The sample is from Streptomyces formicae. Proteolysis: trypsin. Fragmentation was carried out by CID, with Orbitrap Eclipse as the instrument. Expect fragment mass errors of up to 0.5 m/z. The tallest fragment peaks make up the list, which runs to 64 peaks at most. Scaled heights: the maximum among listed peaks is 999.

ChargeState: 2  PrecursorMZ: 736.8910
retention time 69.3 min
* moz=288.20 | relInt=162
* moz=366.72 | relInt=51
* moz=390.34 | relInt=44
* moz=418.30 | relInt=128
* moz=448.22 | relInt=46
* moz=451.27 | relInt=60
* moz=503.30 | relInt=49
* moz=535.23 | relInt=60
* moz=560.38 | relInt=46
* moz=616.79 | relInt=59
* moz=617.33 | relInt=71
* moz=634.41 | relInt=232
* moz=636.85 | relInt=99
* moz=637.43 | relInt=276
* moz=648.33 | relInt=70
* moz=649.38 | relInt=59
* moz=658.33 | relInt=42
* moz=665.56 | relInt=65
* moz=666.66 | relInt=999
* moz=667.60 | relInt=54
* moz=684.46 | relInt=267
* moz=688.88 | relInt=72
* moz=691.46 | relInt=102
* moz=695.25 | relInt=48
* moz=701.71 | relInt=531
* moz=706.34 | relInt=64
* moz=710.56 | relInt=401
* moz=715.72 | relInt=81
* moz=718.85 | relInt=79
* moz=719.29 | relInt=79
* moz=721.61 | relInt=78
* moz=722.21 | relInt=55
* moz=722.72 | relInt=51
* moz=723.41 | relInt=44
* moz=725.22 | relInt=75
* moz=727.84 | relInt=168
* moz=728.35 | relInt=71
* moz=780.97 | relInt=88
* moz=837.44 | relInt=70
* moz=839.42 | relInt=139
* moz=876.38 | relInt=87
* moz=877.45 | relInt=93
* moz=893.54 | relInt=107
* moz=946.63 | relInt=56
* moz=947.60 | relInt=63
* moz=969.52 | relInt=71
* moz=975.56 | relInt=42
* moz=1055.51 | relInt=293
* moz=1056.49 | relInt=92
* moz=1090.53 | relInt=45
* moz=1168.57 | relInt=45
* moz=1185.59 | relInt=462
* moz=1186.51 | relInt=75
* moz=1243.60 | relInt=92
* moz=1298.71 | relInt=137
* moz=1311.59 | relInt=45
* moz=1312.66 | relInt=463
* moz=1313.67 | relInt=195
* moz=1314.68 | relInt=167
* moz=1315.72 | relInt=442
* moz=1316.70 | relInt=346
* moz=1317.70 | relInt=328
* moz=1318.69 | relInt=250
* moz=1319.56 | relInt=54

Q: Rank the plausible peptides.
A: [+304.2071]-LSEVC[+57.0215]YEIR - high

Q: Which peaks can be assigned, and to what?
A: 288.20 is y2 | 390.34 is a1 | 418.30 is b1 | 617.33 is b3-NH3 | 634.41 is b3 | 727.84 is parent-H2O++ | 839.42 is y6 | 893.54 is b5 | 1055.51 is y8 | 1168.57 is b7-NH3 | 1185.59 is b7 | 1186.51 is b7 13C | 1298.71 is b8

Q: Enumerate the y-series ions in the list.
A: y2, y6 and y8.

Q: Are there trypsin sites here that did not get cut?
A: No.

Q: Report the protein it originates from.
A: alanine transaminase (KY5_6595c, A0A291QJJ0), residues 9 to 17.